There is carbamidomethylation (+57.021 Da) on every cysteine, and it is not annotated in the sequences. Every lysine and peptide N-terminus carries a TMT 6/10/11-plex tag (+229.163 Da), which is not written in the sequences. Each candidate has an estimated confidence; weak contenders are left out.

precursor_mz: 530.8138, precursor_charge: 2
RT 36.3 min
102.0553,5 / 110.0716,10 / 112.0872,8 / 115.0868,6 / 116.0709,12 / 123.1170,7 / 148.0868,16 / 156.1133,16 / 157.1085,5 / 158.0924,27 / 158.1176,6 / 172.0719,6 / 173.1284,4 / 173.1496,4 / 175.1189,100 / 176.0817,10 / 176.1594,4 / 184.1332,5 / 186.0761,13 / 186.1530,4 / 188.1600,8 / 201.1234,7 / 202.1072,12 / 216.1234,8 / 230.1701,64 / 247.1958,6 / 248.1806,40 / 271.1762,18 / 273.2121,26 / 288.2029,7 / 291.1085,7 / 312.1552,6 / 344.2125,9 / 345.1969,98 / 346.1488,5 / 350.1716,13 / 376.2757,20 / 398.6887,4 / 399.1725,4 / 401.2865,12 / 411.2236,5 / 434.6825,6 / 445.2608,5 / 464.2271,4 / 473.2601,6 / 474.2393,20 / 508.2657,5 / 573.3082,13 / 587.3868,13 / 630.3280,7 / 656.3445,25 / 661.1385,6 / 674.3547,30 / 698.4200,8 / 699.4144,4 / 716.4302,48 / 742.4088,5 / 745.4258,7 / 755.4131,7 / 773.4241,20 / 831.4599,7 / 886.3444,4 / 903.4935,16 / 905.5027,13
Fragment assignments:
102.0553 → imm. E
112.0872 → imm. R-NH3
157.1085 → y1-H2O
158.0924 → y1-NH3
173.1284 → int. VT-CO
175.1189 → y1
201.1234 → int. VT
230.1701 → tag ion
271.1762 → y2-NH3
288.2029 → y2
345.1969 → b1
474.2393 → b2
573.3082 → b3
587.3868 → y5
656.3445 → b4-H2O
674.3547 → b4
698.4200 → y6-H2O
716.4302 → y6
745.4258 → a5
755.4131 → b5-H2O
773.4241 → b5
Best hit: N(+0.98)EVTVLR
Match probability: 0.99
Not ruled out: -
Modified residues: deamidation on N1; Formula: C43[13C]4H82N11[15N]O15; Theoretical neutral mass: 1059.6127 Da; Mass error: +0.3 ppm; Matched intensity: 58%; Taxon: Mus musculus

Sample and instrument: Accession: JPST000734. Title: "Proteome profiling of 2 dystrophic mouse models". The sample is from Mus musculus. The sample: strain: C57BL/6 background; material: tibialis anterior muscle; health: mixed: healthy and Duchenne muscular dystrophy models; time: 16 weeks of age; multiplexed genotypes: wild type, mdx, mdx52 (3 mice each); fraction: IEF fraction 17. Peptides were generated by digestion with trypsin. Note that the data were acquired on Q Exactive with HCD fragmentation.